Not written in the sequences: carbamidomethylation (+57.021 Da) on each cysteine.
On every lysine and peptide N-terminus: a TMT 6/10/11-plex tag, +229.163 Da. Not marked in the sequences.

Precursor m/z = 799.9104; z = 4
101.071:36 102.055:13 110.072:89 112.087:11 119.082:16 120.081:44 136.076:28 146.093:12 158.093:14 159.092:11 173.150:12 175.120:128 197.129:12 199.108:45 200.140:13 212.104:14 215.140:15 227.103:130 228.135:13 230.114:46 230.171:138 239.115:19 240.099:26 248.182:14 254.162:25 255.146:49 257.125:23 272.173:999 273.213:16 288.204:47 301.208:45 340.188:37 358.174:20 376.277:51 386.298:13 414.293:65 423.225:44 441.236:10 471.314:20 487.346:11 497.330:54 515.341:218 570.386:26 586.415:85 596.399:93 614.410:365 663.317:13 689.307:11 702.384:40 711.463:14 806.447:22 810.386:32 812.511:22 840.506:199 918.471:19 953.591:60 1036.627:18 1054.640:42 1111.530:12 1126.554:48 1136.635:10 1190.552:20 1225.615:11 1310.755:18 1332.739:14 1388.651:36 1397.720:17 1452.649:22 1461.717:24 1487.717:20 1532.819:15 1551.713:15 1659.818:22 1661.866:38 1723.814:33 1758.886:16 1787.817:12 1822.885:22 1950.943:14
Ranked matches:
#1 ALTVPELTQQVFDAKNM[+15.9949]M[+15.9949]AACDPR (98%)
PTMs: oxidation on M17 and oxidation on M18
Mass error: -0.2 ppm
Matched intensity: 79%
From protein: Tubulin beta chain (TUBB, P07437)
Taxon: Homo sapiens
Residues the ladder does not order: F12-M18, A19-D22
Fragment assignments: y1 (175.120); y2 (272.173); y6 (689.307); y13 (1787.817); b1 (301.208); b2 (414.293); b3 (515.341); b4 (614.410); b5 (711.463); b6 (840.506); b7 (953.591); b8 (1054.640); b10 (1310.755); y1-NH3 (158.093); y2-H2O (254.162); y2-NH3 (255.146); y11-CH4SO (1461.717); y13-CH4SO (1723.814); y14-CH4SO (1822.885); y15-CH4SO (1950.943); b3-H2O (497.330); b4-H2O (596.399); b8-H2O (1036.627); a1 (273.213); a2 (386.298); a3 (487.346); a4 (586.415); a6 (812.511); int. VP (197.129); int. PE-CO (199.108); int. QV-CO (200.140); int. TQ-H2O (212.104); int. LT (215.140); int. PE (227.103); int. QV (228.135); int. TQ (230.114); int. QQ (257.125); int. PEL (340.188); int. TQQ (358.174); int. PELT (441.236); Imm-Q (101.071); Imm-E (102.055); Imm-R-NH3 (112.087); Imm-F (120.081); intact tag (230.171)

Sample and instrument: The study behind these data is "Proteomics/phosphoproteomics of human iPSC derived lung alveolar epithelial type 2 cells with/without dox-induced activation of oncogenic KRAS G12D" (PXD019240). Source species: Homo sapiens. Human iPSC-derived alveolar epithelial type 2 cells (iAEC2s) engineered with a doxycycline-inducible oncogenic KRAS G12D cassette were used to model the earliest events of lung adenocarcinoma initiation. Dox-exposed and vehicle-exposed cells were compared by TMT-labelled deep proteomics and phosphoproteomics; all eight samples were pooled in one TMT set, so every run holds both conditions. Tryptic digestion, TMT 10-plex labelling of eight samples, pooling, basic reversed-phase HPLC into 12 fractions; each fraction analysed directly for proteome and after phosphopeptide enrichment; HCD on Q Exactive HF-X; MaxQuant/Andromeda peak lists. Protease for the digest: trypsin. For these measurements the instrument was Q Exactive HF-X. Peaks come from MaxQuant's processed lists, in which most multiply charged fragments are given as 1+.